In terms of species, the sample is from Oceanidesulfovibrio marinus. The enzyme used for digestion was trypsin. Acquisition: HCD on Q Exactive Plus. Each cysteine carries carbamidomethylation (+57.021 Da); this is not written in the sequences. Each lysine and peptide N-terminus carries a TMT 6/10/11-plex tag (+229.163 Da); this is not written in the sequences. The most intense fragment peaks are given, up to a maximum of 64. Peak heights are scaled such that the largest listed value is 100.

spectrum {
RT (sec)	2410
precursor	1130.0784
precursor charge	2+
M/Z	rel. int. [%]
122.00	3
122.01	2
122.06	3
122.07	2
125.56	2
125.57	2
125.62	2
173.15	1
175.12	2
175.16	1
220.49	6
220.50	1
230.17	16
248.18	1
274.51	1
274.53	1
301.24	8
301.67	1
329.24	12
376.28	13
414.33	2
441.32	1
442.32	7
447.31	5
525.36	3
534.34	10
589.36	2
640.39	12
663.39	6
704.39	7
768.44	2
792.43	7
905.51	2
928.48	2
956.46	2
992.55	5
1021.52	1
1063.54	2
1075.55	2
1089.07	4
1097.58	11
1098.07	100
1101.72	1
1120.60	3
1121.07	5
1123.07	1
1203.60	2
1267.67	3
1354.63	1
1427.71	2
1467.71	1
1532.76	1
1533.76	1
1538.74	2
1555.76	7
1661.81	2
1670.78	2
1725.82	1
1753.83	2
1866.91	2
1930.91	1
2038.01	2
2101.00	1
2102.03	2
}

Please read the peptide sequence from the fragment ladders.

The precursor, m/z 1130.0784 with charge state 2+, has neutral mass 2258.142 Da.

y ions read from the C-terminal end; the starting point is water plus a proton (19.018):
y1 376.28: +357.26 = K(+229.16)
y2 447.31: +71.03 = A
y3 534.34: +87.03 = S
y4 663.39: +129.05 = E
y5 792.43: +129.04 = E
y6 905.51: +113.08 = L/I
y7 992.55: +87.04 = S
y8 1120.60: +128.05 = Q
y9 1267.67: +147.07 = F
y10 1427.71: +160.04 = C(+57.02)
y11 1555.76: +128.05 = Q
y12 1670.78: +115.02 = D
y14 1930.91: +260.13 = perhaps L/I + M(+15.99), or P + Y (order unknown)
Remaining mass between the last y ion and MH+: 328.24 = V with the terminal +229.16

b series (read from the N-terminus; start 1.007, a proton):
b1 329.24: +328.23 = V with the terminal +229.16
b2 442.32: +113.08 = L/I
b3 589.36: +147.04 = M(+15.99)
b4 704.39: +115.03 = D
b 1354.63: +650.24 = an open gap
b 1467.71: +113.08 = L/I
b 1725.82: +258.11 = an open gap
Remainder from the last b ion to MH+ minus water: 515.32 = an open gap

The matching peptide is VLM(ox)DQCFQSIEESAK; 2258.133 Da is its calculated mass. The steps do not tell L from I, so the letters chosen there are not shown by the ladders.

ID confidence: very high
Annotated peaks: [(1098.07, "precursor-CH4SO^2"), (230.17, "whole tag"), (376.28, "y1"), (329.24, "b1"), (640.39, "b4-CH4SO"), (534.34, "y3"), (301.24, "a1"), (442.32, "b2"), (704.39, "b4"), (792.43, "y5"), (1555.76, "y11"), (663.39, "y4"), (992.55, "y7"), (447.31, "y2"), (1121.07, "precursor-H2O^2"), (1120.60, "y8"), (1267.67, "y9"), (525.36, "b3-CH4SO"), (1427.71, "y10"), (768.44, "b5-CH4SO"), (1670.78, "y12"), (905.51, "y6"), (414.33, "a2"), (1538.74, "y11-NH3"), (1866.91, "y14-CH4SO"), (589.36, "b3"), (1203.60, "b8-CH4SO"), (928.48, "b6-CH4SO"), (1753.83, "y13-CH4SO"), (1661.81, "b12-CH4SO"), (1725.82, "b12"), (1533.76, "b11-CH4SO M+1"), (1354.63, "b9"), (1532.76, "b11-CH4SO"), (1930.91, "y14"), (1467.71, "b10")]